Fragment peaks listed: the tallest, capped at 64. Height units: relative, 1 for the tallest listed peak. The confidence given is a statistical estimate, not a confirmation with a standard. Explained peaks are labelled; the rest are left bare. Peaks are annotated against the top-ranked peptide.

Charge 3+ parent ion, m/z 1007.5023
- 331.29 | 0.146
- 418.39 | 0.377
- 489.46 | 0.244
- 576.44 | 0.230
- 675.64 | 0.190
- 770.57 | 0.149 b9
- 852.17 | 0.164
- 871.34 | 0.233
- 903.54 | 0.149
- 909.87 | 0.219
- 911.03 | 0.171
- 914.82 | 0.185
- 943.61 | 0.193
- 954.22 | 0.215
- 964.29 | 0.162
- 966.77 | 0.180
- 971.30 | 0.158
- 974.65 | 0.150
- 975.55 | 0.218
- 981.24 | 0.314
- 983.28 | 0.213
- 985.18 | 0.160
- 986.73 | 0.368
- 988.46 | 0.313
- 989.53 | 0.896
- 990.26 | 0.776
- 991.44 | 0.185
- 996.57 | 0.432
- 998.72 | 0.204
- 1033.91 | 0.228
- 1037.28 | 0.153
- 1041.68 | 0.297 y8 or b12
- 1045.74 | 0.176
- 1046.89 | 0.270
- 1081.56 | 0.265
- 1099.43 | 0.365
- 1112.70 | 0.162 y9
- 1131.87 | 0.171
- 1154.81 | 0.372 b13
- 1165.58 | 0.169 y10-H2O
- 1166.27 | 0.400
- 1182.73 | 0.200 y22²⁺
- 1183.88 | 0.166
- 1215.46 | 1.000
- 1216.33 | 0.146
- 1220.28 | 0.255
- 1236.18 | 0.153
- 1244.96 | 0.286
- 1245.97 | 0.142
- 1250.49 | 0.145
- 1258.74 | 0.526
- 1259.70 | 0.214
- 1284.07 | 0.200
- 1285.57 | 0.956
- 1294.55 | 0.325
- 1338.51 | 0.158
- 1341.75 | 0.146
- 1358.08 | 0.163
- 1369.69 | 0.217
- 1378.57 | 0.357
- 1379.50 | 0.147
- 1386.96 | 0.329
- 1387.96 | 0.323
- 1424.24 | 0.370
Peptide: AGSEAGALLVDGLGDGILLDAADQDFDFVR, 60% or something unlisted, 40%
Neutral mass: 3019.485 Da

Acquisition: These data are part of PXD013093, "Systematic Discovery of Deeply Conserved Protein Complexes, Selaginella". The sample was obtained from Selaginella moellendorffii. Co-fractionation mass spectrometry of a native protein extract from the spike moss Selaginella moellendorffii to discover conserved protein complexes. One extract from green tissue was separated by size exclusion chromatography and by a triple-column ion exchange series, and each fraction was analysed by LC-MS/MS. Conditions of this sample: run type: fraction series; material: green tissue; extract: native protein extract, size exclusion chromatography; fraction: SEC fraction 05. Proteins were digested with trypsin. Measured on Orbitrap Fusion Lumos. Expect fragment mass errors of up to 0.5 m/z.